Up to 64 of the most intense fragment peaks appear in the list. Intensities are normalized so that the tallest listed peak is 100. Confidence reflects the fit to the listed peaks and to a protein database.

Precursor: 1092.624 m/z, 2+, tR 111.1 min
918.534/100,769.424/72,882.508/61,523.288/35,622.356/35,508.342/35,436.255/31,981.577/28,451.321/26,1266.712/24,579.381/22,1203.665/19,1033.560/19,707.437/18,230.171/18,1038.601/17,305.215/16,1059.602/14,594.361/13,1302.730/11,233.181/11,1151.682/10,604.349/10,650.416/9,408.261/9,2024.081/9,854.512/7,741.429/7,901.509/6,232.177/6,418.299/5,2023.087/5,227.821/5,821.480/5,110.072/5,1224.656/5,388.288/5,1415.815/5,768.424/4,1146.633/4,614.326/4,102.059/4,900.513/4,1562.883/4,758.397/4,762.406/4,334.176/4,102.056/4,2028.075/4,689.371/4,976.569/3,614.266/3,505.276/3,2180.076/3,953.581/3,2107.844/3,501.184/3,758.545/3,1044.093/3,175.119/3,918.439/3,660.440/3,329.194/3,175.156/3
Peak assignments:
451.321: y(1) +K[+304.2071]
508.342: y(2) +G
579.381: y(3) +A
650.416: y(4) +A
707.437: y(5) +G
821.480: y(6) +N
918.534: y(7) +P
1033.560: y(8) +D
1203.665: y(10) +GI
1302.730: y(11) +V
1415.815: y(12) +I
1562.883: y(13) +F
436.255: b(1) +[+304.2071]-M
523.288: b(2) +S
622.356: b(3) +V
769.424: b(4) +F
882.508: b(5) +I
981.577: b(6) +V
1038.601: b(7) +G
1151.682: b(8) +I
1266.712: b(9) +D
901.509: y(7)-NH3
505.276: b(2)-H2O
604.349: b(3)-H2O
408.261: a(1)
594.361: a(3)
741.429: a(4)
854.512: a(5)
953.581: a(6)
334.176: SVF internal
305.215: cleaved tag
Call: [+304.2071]-MSVFIVGIDPNGAAGK[+304.2071] 0.99
Elemental formula: C86[13C]14H164N20[15N]4O27S

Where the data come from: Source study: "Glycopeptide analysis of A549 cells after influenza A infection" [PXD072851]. Digestion enzyme: trypsin. Note that fragmentation was by HCD.